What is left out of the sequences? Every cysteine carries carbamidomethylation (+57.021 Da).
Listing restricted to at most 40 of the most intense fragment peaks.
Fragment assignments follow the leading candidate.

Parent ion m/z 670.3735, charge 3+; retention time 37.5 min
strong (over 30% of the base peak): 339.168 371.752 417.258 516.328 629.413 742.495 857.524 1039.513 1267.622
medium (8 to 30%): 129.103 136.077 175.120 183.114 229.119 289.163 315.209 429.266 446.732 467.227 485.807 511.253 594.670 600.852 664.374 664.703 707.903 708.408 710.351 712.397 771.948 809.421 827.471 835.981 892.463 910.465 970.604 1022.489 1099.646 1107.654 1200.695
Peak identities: 175.120 (y1), 183.114 (a2), 229.119 (internal-ID), 289.163 (y2), 315.209 (y5 2+), 339.168 (b3), 371.752 (y6 2+), 417.258 (y3), 429.266 (y7 2+), 446.732 (b8-H2O 2+), 467.227 (b4), 485.807 (y8 2+), 511.253 (b9-H2O 2+), 516.328 (y4), 600.852 (y10 2+), 629.413 (y5), 664.374 (parent-H2O 3+), 664.703 (parent-NH3 3+), 707.903 (y12 2+), 708.408 (y12 2+ 13C), 710.351 (b6), 742.495 (y6), 771.948 (y13 2+), 809.421 (b7), 827.471 (y14-NH3 2+), 835.981 (y14 2+), 857.524 (y7), 892.463 (b8-H2O), 910.465 (b8), 970.604 (y8), 1022.489 (b9-NH3), 1039.513 (b9), 1099.646 (y9), 1200.695 (y10), 1267.622 (b11)
Rank 1: (pyro)-QVQQKDVTEIDILVKNR (firm, 99%)
Mods: cyclisation to pyroglutamate on the N-terminus; Chemical formula: C87H149N25O29; Calculated monoisotopic mass: 2008.0953 Da; Precursor error: +1.7 ppm; Cleavages seen: 14 of 16; Organism: Homo sapiens; Measured neutral mass: 2008.099 Da

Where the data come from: The sample material stems from Homo sapiens. Peptides were produced with trypsin as the protease. Fragmentation type: HCD.